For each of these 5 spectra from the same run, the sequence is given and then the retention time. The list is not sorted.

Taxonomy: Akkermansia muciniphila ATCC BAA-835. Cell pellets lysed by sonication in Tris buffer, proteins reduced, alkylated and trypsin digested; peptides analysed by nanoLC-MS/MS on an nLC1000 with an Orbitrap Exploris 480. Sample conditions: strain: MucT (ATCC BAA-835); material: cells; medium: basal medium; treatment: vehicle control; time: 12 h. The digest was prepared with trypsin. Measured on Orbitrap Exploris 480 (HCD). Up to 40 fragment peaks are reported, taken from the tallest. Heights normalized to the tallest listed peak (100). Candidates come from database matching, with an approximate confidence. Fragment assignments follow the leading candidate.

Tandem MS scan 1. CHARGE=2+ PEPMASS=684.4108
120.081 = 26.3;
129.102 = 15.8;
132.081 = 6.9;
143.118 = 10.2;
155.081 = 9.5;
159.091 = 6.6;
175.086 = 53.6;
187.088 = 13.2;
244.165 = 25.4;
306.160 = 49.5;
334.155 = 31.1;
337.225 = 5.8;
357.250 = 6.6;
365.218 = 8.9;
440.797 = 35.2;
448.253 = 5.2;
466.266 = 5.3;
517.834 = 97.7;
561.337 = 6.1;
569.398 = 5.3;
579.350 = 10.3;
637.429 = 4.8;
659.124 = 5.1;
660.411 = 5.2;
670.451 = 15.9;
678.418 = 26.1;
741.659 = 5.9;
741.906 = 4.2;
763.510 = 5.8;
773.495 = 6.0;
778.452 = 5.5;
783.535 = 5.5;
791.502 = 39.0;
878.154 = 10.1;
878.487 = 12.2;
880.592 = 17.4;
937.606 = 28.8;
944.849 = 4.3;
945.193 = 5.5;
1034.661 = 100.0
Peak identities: y(2) +PK = 244.165, y(3) +L = 357.250, y(5) +LV = 569.398, y(6) +T = 670.451, y(7) +L = 783.535, y(8) +P = 880.592, y(8)(2+) = 440.797, y(9) +G = 937.606, y(10) +P = 1034.661, y(10)(2+) = 517.834, b(2) +FW = 334.155, y(1)-H2O = 129.102, a(2) = 306.160, int PG = 155.081, int PGPL = 365.218, int PGPLT = 466.266, int PGPLTL = 579.350, int PLTLVL = 637.429, Imm-F = 120.081, Imm-W = 159.091
Peptide matches:
  FWPGPLTLVLPK: 99%
Recorded at 49.8 min

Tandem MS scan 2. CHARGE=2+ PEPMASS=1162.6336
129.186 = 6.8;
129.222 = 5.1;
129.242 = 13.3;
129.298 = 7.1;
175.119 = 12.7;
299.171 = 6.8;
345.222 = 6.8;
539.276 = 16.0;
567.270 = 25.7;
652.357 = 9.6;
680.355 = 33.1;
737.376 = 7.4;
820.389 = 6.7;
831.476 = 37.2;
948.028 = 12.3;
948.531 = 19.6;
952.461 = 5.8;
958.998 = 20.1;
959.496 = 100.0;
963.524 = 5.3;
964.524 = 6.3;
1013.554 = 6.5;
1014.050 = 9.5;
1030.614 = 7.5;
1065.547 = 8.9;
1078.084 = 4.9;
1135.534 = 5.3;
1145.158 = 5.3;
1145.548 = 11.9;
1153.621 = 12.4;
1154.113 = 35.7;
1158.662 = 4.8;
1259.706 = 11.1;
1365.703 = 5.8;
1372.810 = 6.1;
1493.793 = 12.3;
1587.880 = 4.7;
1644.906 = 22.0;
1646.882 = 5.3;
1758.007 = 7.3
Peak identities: y(1) +R = 175.119, y(3) +AV = 345.222, y(7) = 831.476, y(9) +AK = 1030.614, y(10) +Q = 1158.662, y(11) +T = 1259.706, y(12) +L = 1372.810, y(14) +SQ = 1587.880, y(15) +G = 1644.906, y(16) +I = 1758.007, y(17)(2+) +H = 948.028, y(18)(2+) +M = 1013.554, b(3) +GLQ = 299.171, b(5) +MH = 567.270, b(6) +I = 680.355, b(7) +G = 737.376, b(9) +SQ = 952.461, b(10) +L = 1065.547, b(13) +TQA = 1365.703, b(14) +K = 1493.793, a(5) = 539.276, a(6) = 652.357, precursor-H2O(2+) = 1153.621, precursor-NH3(2+) = 1154.113, y(17)(2+) 13C = 948.531, y(18)(2+) 13C = 1014.050
Peptide matches:
  GLQMHIGSQLTQAKPFLEAVR: 99%
Recorded at 32.2 min

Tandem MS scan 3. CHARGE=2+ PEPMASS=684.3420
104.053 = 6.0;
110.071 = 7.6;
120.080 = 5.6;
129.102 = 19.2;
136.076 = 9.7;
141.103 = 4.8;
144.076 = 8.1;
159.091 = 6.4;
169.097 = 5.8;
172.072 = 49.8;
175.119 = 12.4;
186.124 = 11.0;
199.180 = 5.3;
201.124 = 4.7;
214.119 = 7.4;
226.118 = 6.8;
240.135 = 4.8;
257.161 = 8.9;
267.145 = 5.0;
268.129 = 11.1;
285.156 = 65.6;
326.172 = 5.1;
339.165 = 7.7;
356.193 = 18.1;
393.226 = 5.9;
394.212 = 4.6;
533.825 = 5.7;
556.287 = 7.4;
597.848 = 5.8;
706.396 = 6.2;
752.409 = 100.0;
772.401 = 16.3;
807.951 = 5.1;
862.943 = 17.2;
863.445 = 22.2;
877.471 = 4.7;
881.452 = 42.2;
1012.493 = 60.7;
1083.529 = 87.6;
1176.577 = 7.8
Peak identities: y(1) +R = 175.119, y(3) +AF = 393.226, y(4) +Y = 556.287, y(6) +PV = 752.409, y(7) +E = 881.452, y(8) +M = 1012.493, y(9) +A = 1083.529, b(2) +NG = 172.072, b(3) +L = 285.156, b(4) +A = 356.193, y(7)-H2O = 863.445, b(3)-H2O = 267.145, b(3)-NH3 = 268.129, b(4)-NH3 = 339.165, a(2) = 144.076, a(3) = 257.161, int EPV = 326.172, Imm-M = 104.053, Imm-F = 120.080, Imm-Y = 136.076
Peptide matches:
  NGLAMEPVYAFR: 99%
Recorded at 33.8 min

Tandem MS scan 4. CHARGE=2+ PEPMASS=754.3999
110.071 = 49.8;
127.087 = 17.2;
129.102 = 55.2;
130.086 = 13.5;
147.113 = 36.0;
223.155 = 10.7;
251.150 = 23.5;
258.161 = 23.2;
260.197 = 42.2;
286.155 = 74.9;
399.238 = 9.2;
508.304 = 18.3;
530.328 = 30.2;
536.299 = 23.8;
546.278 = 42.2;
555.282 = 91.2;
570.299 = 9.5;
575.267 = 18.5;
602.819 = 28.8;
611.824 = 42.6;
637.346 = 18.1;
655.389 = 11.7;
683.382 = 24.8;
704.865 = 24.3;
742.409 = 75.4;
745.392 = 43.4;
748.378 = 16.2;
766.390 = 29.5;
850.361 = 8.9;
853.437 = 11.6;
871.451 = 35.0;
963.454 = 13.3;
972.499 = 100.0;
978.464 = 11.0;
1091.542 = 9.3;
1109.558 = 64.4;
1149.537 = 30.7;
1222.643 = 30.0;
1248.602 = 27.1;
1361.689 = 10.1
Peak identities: y(1) +K = 147.113, y(2) +L = 260.197, y(5) +NGV = 530.328, y(7) +PD = 742.409, y(8) +E = 871.451, y(9) +T = 972.499, y(10) +H = 1109.558, y(10)(2+) = 555.282, y(11) +L = 1222.643, y(11)(2+) = 611.824, y(12)(2+) +W = 704.865, b(2) +VW = 286.155, b(3) +L = 399.238, b(4) +H = 536.299, b(5) +T = 637.346, b(6) +E = 766.390, b(8) +PD = 978.464, b(10) +NG = 1149.537, b(10)(2+) = 575.267, b(11) +V = 1248.602, b(12) +L = 1361.689, y(1)-H2O = 129.102, y(1)-NH3 = 130.086, y(8)-H2O = 853.437, y(10)-H2O = 1091.542, y(10)-H2O(2+) = 546.278, y(11)-H2O(2+) = 602.819, b(6)-H2O = 748.378, a(2) = 258.161, a(4) = 508.304, precursor-H2O(2+) = 745.392, int LH-CO = 223.155, int LH = 251.150, Imm-H = 110.071
Peptide matches:
  VWLHTEPDNGVLK: 99%
Recorded at 24.0 min

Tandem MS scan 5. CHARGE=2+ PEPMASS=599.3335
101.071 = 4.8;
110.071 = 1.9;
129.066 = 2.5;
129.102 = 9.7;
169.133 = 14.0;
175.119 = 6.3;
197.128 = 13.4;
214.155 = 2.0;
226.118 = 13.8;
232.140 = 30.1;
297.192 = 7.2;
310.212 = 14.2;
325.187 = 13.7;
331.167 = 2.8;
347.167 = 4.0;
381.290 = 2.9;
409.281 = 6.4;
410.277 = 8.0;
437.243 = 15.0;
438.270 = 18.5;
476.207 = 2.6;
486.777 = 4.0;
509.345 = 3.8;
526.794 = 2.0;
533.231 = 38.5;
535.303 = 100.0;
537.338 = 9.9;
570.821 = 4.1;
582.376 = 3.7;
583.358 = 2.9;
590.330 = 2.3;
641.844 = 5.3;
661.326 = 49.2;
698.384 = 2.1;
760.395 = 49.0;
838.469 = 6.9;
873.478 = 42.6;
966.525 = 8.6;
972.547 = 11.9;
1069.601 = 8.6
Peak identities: y(1) +R = 175.119, y(2) +G = 232.140, y(3) +D = 347.167, y(4) +E = 476.207, y(5) +G = 533.231, y(6) +K = 661.326, y(6)(2+) = 331.167, y(7) +V = 760.395, y(8) +L = 873.478, y(8)(2+) = 437.243, y(9) +V = 972.547, y(9)(2+) = 486.777, y(10) +P = 1069.601, y(10)(2+) = 535.303, y(11)(2+) +A = 570.821, b(2) +GA = 129.066, b(3) +P = 226.118, b(4) +V = 325.187, b(5) +L = 438.270, b(6) +V = 537.338, b(10) = 966.525, y(10)-NH3(2+) = 526.794, a(2) = 101.071, a(4) = 297.192, a(5) = 410.277, a(6) = 509.345, precursor-H2O(2+) = 590.330, int PV-CO = 169.133, int PV = 197.128, int PVL = 310.212, int PVLV = 409.281
Peptide matches:
  GAPVLVKGEDGR: 99%
Recorded at 11.6 min